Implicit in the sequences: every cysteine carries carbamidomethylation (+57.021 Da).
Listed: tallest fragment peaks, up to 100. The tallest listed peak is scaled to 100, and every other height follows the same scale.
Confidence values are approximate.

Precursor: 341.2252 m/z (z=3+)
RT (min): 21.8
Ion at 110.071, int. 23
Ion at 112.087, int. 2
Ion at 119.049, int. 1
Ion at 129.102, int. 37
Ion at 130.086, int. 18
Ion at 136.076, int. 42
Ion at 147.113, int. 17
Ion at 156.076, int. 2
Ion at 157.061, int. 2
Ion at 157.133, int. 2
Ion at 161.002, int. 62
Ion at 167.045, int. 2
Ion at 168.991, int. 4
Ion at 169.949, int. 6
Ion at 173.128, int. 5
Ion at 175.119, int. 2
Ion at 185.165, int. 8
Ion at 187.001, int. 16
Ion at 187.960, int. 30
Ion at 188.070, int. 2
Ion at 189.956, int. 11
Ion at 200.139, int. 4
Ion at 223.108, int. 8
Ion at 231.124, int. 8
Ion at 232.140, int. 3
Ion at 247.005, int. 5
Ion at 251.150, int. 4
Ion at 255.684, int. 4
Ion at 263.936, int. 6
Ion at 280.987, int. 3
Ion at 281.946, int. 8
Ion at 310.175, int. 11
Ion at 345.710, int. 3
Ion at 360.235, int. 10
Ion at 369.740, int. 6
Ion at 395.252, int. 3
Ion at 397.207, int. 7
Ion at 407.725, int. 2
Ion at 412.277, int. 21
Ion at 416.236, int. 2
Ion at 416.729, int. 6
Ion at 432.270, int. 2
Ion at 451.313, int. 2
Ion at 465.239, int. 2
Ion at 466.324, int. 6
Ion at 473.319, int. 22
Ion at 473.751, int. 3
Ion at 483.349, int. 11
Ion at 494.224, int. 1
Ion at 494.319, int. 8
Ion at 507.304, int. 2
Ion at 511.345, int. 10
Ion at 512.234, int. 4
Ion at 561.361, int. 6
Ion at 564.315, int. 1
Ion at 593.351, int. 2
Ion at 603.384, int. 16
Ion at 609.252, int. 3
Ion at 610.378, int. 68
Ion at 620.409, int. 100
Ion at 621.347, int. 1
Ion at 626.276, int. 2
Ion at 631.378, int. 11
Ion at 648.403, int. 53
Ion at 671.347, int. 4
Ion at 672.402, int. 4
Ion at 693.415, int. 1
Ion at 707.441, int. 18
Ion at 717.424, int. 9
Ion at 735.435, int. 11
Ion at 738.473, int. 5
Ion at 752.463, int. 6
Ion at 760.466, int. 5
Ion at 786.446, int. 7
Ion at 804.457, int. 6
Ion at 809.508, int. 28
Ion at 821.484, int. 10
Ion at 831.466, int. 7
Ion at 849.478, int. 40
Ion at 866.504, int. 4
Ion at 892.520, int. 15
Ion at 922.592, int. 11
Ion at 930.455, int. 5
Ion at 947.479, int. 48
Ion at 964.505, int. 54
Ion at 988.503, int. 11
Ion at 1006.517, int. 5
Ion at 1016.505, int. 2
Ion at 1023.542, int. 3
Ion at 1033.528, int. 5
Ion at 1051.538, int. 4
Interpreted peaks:
610.378 → y5
809.508 → y7
110.071 → imm H
473.319 → y4
922.592 → y8
360.235 → y3
185.165 → a2
369.740 → y6 2+
738.473 → y6
232.140 → y2
593.351 → y5-NH3
175.119 → y1
112.087 → imm R-NH3
Candidate: VIAKHLKGR
How sure: very high, 99%
Molecular formula: C46H84N16O10
Monoisotopic mass: 1020.6556 Da
Mass error: -1.8 ppm
Intensity explained: 17%
Cleavages seen: 8 of 8
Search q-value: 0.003
Protein's organism: Homo sapiens
Neutral mass: 1020.654 Da
Stretches of unproven order: none
Probably co-isolated: RVRVHSNDSYK [z=4] - y1 147.113, y2 310.175, y3 397.207, b3 412.277, b4 511.345, y4 512.234, y5 626.276, b5 648.403, b6 735.435, b7 849.478, b8 964.505, b9 1051.538

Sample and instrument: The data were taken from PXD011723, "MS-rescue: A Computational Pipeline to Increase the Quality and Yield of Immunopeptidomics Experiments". Species sampled: Homo sapiens. Note that the peptides were measured with no protease digestion. Spectra were acquired on Orbitrap Fusion Lumos.